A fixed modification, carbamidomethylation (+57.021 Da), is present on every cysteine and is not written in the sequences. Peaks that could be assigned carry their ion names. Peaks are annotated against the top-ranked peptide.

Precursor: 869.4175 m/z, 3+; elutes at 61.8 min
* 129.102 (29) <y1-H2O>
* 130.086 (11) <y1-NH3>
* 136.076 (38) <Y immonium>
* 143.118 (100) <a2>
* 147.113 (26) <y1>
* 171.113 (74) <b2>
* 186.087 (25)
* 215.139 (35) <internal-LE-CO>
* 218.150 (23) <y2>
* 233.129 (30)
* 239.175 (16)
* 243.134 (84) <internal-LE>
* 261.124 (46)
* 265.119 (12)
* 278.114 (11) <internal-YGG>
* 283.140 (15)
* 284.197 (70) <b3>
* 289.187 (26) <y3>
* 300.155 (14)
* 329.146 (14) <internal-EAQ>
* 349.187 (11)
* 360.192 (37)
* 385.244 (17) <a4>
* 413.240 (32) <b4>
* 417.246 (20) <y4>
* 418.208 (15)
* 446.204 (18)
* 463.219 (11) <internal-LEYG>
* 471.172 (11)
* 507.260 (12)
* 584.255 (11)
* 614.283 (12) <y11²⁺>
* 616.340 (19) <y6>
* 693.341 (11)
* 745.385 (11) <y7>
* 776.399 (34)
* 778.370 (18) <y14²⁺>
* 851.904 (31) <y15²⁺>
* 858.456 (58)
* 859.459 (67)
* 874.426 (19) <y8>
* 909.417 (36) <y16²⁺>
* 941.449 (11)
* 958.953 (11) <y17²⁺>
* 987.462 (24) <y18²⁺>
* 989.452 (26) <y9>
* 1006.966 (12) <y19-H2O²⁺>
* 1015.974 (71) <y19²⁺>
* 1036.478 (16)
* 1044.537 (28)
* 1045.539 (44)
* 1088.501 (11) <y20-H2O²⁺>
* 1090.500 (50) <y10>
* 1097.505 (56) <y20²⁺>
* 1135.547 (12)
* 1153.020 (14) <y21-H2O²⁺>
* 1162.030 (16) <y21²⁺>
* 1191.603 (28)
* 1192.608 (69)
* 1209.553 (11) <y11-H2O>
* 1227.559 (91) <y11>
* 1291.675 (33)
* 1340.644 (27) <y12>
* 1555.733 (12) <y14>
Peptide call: GILEYGGVDFSQIHTDEEAQQAAK (prob. 99%)
Error: +0.4 ppm; Matched intensity: 64%; Cleavages seen: 20 of 23; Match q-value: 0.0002; Precursor neutral mass: 2605.231 Da; Specificity: one end was not made by the enzyme; Residues whose order the peaks leave open: G1-I2, S11-Q12, A19-Q20

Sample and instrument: Proteolysis was carried out with trypsin. Run on Orbitrap Exploris 480, fragmented with HCD.